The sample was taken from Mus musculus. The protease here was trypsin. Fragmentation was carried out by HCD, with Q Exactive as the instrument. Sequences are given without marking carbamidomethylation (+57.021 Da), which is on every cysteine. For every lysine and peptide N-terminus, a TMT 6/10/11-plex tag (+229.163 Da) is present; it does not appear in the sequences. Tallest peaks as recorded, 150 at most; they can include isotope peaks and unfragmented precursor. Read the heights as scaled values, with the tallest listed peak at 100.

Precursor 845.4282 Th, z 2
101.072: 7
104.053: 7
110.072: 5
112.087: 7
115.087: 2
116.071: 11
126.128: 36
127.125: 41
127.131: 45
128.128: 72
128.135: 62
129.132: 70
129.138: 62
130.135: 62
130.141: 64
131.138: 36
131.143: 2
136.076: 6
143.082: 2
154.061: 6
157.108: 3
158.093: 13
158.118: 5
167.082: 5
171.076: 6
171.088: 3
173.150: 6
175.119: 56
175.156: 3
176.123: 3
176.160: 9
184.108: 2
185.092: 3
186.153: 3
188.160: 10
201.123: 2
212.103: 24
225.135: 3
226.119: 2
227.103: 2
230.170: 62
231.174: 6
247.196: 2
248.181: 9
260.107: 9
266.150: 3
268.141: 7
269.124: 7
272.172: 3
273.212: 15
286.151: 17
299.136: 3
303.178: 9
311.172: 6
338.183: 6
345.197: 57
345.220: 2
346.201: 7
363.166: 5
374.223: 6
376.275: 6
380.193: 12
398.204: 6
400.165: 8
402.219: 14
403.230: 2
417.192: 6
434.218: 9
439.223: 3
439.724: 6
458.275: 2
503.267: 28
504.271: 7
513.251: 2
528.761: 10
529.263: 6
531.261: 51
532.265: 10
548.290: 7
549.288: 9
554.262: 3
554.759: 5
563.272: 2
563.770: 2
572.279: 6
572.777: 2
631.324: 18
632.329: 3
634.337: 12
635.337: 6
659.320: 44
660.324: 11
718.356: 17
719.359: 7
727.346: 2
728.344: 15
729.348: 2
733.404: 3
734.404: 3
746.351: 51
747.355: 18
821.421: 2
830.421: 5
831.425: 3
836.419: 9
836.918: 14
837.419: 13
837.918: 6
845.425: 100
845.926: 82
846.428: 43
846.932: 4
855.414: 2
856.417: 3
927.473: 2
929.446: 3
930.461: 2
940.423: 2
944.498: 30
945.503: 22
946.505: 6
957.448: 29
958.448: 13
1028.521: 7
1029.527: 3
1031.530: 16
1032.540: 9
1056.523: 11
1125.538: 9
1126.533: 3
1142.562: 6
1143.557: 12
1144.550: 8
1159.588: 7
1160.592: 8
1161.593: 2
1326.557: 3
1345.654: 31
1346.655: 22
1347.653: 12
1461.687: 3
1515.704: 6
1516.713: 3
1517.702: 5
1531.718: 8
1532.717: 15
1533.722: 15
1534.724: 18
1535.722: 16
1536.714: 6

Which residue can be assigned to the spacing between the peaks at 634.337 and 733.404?
The distance between the peaks is 99.067, which fits the residue mass of valine (V), 99.068.

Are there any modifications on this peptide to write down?
The answer is no.

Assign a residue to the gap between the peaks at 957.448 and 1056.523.
The residue matching the gap of 99.075 is valine (V), residue mass 99.068.

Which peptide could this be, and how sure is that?
DGEQSPNVSLMQR
Conf.: high, 99%

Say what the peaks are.
101.072 -> immonium Q, 104.053 -> immonium M, 112.087 -> immonium R-NH3, 126.128 -> reporter ion, 127.125 -> reporter ion, 127.131 -> reporter ion, 128.128 -> reporter ion, 128.135 -> reporter ion, 129.132 -> reporter ion, 129.138 -> reporter ion, 130.135 -> reporter ion, 130.141 -> reporter ion, 131.138 -> reporter ion, 131.143 -> reporter ion, 157.108 -> y1-H2O, 158.093 -> y1-NH3, 167.082 -> internal-SP-H2O, 175.119 -> y1, 176.123 -> y1 M+1, 184.108 -> internal-PN-CO, 185.092 -> internal-SP, 201.123 -> internal-SL, 212.103 -> internal-PN, 230.170 -> intact tag, 231.174 -> intact tag M+1, 260.107 -> internal-MQ, 286.151 -> y2-NH3, 299.136 -> internal-SPN, 303.178 -> y2, 311.172 -> internal-PNV, 345.197 -> b1, 346.201 -> b1 M+1, 374.223 -> a2, 398.204 -> internal-SPNV, 402.219 -> b2, 417.192 -> y3-NH3, 434.218 -> y3, 503.267 -> a3, 504.271 -> a3 M+1, 513.251 -> b3-H2O, 531.261 -> b3, 532.265 -> b3 M+1, 631.324 -> a4, 632.329 -> a4 M+1, 634.337 -> y5, 635.337 -> y5 M+1, 659.320 -> b4, 660.324 -> b4 M+1, 718.356 -> a5, 719.359 -> a5 M+1, 728.344 -> b5-H2O, 729.348 -> b5-H2O M+1, 733.404 -> y6, 734.404 -> y6 M+1, 746.351 -> b5, 747.355 -> b5 M+1, 830.421 -> y7-NH3, 831.425 -> y7-NH3 M+1, 836.419 -> p-H2O 2+, 836.918 -> p-NH3 2+, 837.419 -> p-NH3 2+ M+1, 837.918 -> p-NH3 2+ M+2, 845.425 -> p 2+, 845.926 -> p 2+ M+1, 846.428 -> p 2+ M+2, 846.932 -> p 2+ M+3, 927.473 -> y8-NH3, 940.423 -> b7-NH3, 944.498 -> y8, 945.503 -> y8 M+1, 946.505 -> y8 M+2, 957.448 -> b7, 958.448 -> b7 M+1, 1028.521 -> a8, 1029.527 -> a8 M+1, 1031.530 -> y9, 1032.540 -> y9 M+1, 1056.523 -> b8, 1125.538 -> b9-H2O, 1126.533 -> b9-H2O M+1, 1142.562 -> y10-NH3, 1143.557 -> b9, 1159.588 -> y10, 1160.592 -> y10 M+1, 1161.593 -> y10 M+2, 1345.654 -> y12, 1346.655 -> y12 M+1, 1347.653 -> y12 M+2

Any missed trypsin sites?
Missed sites: 0.

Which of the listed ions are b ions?
b1, b2, b3, b4, b5, b7, b8 and b9.

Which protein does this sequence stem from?
DDB1- and CUL4-associated factor 6 (Dcaf6, Q9DC22), residues 332 to 344.

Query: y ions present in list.
y1, y2, y3, y5, y6, y8, y9, y10 and y12.